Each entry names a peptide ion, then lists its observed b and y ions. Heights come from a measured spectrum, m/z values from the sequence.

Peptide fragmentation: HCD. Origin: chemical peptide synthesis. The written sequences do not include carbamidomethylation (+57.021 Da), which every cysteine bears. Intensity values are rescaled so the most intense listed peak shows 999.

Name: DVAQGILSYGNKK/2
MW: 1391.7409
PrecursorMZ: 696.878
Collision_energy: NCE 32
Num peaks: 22
147.113 70 y1
215.103 789 b2
275.208 60 y2
286.140 260 b3
389.251 50 y3
405.229 20 y7^2+
414.198 70 b4
446.272 180 y4
471.220 190 b5
490.282 50 y9^2+
554.311 170 y10^2+
584.304 90 b6
589.830 460 y11^2+
609.336 210 y5
639.364 60 y12^2+
696.367 500 y6
697.388 589 b7
809.452 709 y7
922.536 200 y8
979.557 999 y9
1107.616 210 y10
1178.653 260 y11

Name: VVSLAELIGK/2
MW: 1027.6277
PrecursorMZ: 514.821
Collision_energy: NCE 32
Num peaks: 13
147.113 20 y1
199.144 400 b2
204.134 120 y2
286.176 80 b3
317.218 170 y3
372.237 10 y7^2+
399.260 20 b4
430.302 110 y4
559.345 90 y5
630.382 280 y6
743.466 100 y7
830.498 999 y8
929.567 90 y9

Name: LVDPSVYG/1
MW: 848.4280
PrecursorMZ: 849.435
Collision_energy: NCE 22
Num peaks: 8
328.187 50 b3
338.171 20 y3
425.239 20 b4
512.271 180 b5
522.256 769 y5
611.340 999 b6
637.283 250 y6
774.403 430 b7

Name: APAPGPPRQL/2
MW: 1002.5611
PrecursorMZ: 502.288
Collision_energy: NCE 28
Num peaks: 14
169.097 240 b2
240.134 180 b3
305.687 90 y5^2+
334.198 10 y6^2+
337.187 20 b4
382.724 999 y7^2+
394.208 20 b5
418.243 120 y8^2+
466.769 100 y9^2+
513.314 30 y4
610.367 90 y5
667.389 130 y6
764.441 509 y7
835.478 190 y8

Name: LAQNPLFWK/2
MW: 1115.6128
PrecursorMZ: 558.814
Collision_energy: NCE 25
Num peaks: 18
147.113 250 y1
185.128 809 b2
313.187 370 b3
333.192 470 y2
345.702 130 y5^2+
427.230 270 b4
466.753 949 y7^2+
480.261 470 y3
502.272 210 y8^2+
524.283 30 b5
593.345 70 y4
637.367 70 b6
690.397 999 y5
784.435 70 b7
804.440 879 y6
932.499 799 y7
970.515 50 b8
1003.536 380 y8